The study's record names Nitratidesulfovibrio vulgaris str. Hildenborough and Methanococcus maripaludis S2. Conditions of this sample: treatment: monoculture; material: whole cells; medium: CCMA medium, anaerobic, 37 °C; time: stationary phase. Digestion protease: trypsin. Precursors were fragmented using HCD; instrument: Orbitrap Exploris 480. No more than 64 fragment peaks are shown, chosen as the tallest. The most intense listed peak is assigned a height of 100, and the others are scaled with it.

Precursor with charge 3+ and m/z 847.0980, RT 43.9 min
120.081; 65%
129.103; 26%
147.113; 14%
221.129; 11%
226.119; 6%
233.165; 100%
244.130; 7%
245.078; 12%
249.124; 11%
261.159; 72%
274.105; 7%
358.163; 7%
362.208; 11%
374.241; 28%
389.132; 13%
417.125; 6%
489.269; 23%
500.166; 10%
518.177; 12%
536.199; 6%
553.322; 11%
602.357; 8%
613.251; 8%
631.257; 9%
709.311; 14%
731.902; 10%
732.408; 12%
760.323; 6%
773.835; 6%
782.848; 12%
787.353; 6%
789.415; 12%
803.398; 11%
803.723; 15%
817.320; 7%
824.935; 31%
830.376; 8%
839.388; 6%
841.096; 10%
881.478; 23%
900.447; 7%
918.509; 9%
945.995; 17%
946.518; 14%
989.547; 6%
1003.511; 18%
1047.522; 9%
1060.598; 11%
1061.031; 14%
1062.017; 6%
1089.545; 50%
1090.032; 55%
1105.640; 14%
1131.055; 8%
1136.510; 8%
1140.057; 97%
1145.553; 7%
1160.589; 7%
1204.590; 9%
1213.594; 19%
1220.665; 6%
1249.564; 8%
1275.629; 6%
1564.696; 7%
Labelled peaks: a2+ = 233.17, b20++ = 1140.06, b2+ = 261.16, immonium F = 120.08, y19++ = 1089.55, y14++ = 824.94, y3+ = 374.24, y1-H2O+ = 129.10, y15++ = 881.48, y4+ = 489.27, y21++ = 1213.59, y17++ = 1003.51, y16++ = 946.00, y1+ = 147.11, y9+ = 1105.64, y18++ = 1061.03, int. TGDD = 389.13, y12++ isotope = 732.41, y13++ = 789.42, int. DE = 245.08, b3+ = 362.21, int. FT = 249.12, int. FT-CO = 221.13, y9++ = 553.32, precursor-H2O+++ = 841.10, y12++ = 731.90, y21-H2O++ = 1204.59, b15-H2O++ = 830.38, y5+ = 602.36, b20-H2O++ = 1131.06, y2-NH3+ = 244.13, int. TGD = 274.11, int. DEL = 358.16, int. GDDE = 417.13, b7-H2O+ = 760.32, b15++ = 839.39, y10+ = 1220.67
Best candidate: IFTGDDELADELDSRFLIDINK
Est. probability: 99%
Molecular formula: C112H175N27O40
Calculated mass: 2538.2490 Da
Error: +9.1 ppm
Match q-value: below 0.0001
Source protein: Methyl-coenzyme M reductase subunit alpha (mcrA, Q6LWZ5)
Residues: 169-190
Neutral mass: 2538.272 Da
Stretches of unproven order: E11-L12, S14-R15, F16-L17